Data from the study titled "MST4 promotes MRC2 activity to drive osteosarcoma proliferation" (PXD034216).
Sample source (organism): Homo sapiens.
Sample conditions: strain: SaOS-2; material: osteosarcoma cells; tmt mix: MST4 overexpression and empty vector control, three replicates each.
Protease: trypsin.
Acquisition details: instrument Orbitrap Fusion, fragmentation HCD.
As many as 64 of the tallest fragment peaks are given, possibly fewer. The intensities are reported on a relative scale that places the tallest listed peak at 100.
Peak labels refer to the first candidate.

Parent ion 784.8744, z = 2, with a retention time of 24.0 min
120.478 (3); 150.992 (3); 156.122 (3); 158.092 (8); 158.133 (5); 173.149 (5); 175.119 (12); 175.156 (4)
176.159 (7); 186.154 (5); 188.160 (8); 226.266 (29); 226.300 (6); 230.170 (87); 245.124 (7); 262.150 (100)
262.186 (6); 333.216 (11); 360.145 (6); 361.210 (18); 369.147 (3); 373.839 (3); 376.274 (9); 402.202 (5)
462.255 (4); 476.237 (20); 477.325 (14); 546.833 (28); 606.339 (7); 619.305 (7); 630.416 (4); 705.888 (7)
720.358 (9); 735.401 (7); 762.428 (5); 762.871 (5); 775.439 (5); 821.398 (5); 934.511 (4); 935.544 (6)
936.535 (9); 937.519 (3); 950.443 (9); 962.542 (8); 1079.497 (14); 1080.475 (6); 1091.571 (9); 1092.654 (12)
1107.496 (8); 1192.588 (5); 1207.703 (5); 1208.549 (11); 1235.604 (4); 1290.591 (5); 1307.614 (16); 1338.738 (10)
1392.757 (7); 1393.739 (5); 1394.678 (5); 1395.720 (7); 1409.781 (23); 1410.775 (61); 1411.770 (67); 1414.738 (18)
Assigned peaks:
- 175.119: y1
- 262.150: y2
- 619.305: y5
- 1107.496: y10
- 1208.549: y11
- 361.210: b1
- 462.255: b2
- 720.358: b5
- 821.398: b6
- 950.443: b7
- 1079.497: b8
- 1192.588: b9
- 1307.614: b10
- 158.092: y1-NH3
- 245.124: y2-NH3
- 360.145: y3-NH3
- 1290.591: b10-NH3
- 333.216: a1
- 230.170: intact tag
Leading candidate: (tmt)-MTGSNTEEIDSR
P(correct): 0.99
Molecular formula: C59[13C]4H106N17[15N]O26S
Calculated monoisotopic mass: 1567.7351 Da
Mass error: -0.5 ppm
Explained intensity: 42%
Source protein: Oxidation resistance protein 1 (OXR1, Q8N573)
Residues: 304-315
Neutral mass: 1567.734 Da
Residues whose order the peaks leave open: G3-N5